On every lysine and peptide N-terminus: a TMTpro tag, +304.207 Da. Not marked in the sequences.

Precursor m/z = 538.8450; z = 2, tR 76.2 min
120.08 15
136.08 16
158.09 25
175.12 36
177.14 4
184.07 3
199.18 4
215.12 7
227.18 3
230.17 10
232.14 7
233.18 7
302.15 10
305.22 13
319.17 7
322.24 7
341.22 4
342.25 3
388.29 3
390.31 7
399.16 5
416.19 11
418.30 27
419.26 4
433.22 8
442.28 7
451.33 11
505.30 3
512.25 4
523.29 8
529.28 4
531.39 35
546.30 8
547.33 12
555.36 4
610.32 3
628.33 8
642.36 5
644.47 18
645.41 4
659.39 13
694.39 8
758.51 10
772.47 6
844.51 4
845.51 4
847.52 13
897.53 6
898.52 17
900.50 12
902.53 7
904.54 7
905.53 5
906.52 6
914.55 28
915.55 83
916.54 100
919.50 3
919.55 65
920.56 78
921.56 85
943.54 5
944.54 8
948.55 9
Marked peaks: y1-17 158.09, y1 175.12, y2-17 215.12, y2 232.14, y3-17 302.15, tag ion 305.22, y3 319.17, int(LLN) 341.22, a1 390.31, y4-17 416.19, b1 418.30, y4 433.22, y5-17 529.28, b2 531.39, y5 546.30, y6-17 642.36, b3 644.47, y6 659.39, b4 758.51
Shortlist:
- LLLNSGR [0.99]
Mods: only the fixed ones | Molecular formula: C41[13C]7H86N12[15N]2O13 | Calculated mass: 1075.6674 Da | Precursor mass error: +7.4 ppm | Protein's organism: Mus musculus | Observed mass: 1075.675 Da | Residues the ladder does not order: none

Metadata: Sample origin: Mus musculus. The study examines how protein solubility changes in the mouse hippocampus during aging, profiling soluble and insoluble protein fractions. Samples from different ages and fractions were labelled with 18-plex TMT, pooled, and fractionated by basic pH reverse phase chromatography, so each run holds all conditions. Sample conditions: run type: fraction series; material: hippocampus; fraction: 14. The protease here was trypsin. The instrument in this experiment was Orbitrap Exploris 480; ions were fragmented by HCD.